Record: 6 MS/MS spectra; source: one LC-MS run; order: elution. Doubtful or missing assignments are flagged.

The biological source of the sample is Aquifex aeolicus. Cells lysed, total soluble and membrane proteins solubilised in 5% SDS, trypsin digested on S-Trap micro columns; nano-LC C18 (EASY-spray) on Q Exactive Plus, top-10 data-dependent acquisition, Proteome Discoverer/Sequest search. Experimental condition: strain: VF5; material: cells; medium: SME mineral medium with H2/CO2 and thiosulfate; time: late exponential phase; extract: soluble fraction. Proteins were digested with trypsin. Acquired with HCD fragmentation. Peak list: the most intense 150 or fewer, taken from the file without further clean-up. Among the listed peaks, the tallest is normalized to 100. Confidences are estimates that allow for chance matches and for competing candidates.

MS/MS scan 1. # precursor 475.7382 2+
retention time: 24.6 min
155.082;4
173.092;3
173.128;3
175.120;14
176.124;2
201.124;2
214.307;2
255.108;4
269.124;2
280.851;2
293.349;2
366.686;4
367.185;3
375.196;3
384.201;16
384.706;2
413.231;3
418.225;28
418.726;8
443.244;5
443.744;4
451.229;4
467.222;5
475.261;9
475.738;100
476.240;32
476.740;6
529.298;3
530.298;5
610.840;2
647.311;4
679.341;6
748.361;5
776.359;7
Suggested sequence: DREVFER, very likely, 90%
Precursor error: +0.1 ppm | From protein: Isoleucine--tRNA ligase (ileS, O66651)
Peaks accounted for: 175.120 = y1 | 176.124 = y1 isotope | 255.108 = b2-NH3 | 418.225 = y6²⁺ | 418.726 = y6²⁺ isotope | 451.229 = y3 | 467.222 = precursor-NH3²⁺ | 475.738 = precursor²⁺ | 476.240 = precursor²⁺ isotope | 476.740 = precursor²⁺ 2nd isotope | 647.311 = b5 | 679.341 = y5 | 748.361 = a6 | 776.359 = b6

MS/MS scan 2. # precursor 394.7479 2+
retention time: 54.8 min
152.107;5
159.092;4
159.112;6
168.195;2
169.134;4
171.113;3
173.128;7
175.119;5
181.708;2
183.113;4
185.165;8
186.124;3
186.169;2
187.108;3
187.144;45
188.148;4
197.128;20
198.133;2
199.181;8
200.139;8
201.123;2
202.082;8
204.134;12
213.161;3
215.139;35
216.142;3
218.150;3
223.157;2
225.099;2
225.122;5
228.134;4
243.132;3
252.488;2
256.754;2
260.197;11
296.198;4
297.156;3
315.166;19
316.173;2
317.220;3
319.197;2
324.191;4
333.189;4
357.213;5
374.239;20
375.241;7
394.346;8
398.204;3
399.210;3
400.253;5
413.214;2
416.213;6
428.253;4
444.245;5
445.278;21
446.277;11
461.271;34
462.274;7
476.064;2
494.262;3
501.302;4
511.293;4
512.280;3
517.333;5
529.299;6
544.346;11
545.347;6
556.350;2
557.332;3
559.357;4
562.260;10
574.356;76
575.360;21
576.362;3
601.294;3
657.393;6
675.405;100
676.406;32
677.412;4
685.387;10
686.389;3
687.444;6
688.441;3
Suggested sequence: ITLSNLK, very likely, 95%
Precursor error: +1.1 ppm | From protein: Uncharacterized protein aq_1239 (aq_1239, O67284)
Peaks accounted for: 173.128 = int. LS-CO | 183.113 = int. LS-H2O | 187.144 = a2 | 188.148 = a2 isotope | 197.128 = b2-H2O | 198.133 = b2-H2O isotope | 200.139 = int. NL-CO | 201.123 = int. LS | 202.082 = int. SN | 215.139 = b2 | 216.142 = b2 isotope | 228.134 = int. NL | 260.197 = y2 | 297.156 = int. LSN-H2O | 315.166 = int. LSN | 316.173 = int. LSN isotope | 357.213 = y3-NH3 | 374.239 = y3 | 375.241 = y3 isotope | 416.213 = int. TLSN | 428.253 = int. LSNL | 444.245 = y4-NH3 | 461.271 = y4 | 462.274 = y4 isotope | 501.302 = a5 | 511.293 = b5-H2O | 529.299 = b5 | 556.350 = y5-H2O | 557.332 = y5-NH3 | 574.356 = y5 | 575.360 = y5 isotope | 576.362 = y5 2nd isotope | 657.393 = y6-H2O | 675.405 = y6 | 676.406 = y6 isotope | 677.412 = y6 2nd isotope

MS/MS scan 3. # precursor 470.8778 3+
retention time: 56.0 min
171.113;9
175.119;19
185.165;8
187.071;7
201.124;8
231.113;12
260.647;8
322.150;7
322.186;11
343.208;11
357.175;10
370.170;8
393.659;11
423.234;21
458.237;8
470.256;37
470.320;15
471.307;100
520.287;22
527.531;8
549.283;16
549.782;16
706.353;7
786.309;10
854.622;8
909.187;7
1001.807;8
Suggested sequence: none found

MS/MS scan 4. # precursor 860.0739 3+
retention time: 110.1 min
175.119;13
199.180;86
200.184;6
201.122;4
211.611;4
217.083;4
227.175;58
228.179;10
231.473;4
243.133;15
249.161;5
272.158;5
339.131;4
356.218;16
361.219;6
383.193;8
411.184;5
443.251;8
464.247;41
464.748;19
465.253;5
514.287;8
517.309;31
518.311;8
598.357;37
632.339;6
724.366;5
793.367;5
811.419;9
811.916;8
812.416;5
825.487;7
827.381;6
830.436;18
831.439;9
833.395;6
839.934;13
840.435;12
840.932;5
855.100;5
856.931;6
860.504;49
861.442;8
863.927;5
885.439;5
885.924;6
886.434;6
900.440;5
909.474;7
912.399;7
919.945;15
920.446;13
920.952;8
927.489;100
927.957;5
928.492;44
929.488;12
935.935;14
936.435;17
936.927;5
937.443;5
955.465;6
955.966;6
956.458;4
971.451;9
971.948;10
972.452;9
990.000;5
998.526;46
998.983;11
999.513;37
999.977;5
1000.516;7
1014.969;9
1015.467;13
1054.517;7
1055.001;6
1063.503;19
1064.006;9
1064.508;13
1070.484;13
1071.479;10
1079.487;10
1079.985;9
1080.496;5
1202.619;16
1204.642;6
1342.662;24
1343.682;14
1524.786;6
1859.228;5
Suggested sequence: unassigned

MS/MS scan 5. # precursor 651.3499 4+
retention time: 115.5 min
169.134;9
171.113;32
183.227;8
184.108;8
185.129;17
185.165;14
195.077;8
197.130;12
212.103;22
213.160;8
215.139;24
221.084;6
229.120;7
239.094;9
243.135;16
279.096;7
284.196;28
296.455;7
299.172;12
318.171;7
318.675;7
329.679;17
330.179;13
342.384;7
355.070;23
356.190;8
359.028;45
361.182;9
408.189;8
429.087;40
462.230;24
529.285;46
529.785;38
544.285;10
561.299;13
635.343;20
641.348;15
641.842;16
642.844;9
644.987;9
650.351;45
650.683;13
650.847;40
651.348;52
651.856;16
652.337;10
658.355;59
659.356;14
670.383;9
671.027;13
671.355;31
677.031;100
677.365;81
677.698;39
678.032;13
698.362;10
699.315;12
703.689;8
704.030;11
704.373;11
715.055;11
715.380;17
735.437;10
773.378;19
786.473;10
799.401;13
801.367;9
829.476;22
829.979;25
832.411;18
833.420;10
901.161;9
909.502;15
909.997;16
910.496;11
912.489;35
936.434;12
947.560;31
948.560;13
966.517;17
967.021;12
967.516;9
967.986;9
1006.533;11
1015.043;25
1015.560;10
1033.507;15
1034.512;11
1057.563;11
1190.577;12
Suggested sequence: unassigned

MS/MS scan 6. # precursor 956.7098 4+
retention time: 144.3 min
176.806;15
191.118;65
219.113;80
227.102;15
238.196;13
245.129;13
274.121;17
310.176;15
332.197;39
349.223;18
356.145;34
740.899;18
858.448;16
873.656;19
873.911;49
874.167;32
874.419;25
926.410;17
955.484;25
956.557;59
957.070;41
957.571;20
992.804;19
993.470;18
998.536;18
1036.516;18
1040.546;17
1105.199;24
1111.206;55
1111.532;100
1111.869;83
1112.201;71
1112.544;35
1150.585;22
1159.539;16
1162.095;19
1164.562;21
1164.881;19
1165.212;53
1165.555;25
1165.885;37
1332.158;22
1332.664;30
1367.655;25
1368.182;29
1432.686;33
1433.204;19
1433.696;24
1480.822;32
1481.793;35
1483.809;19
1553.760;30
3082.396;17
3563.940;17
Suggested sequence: no confident match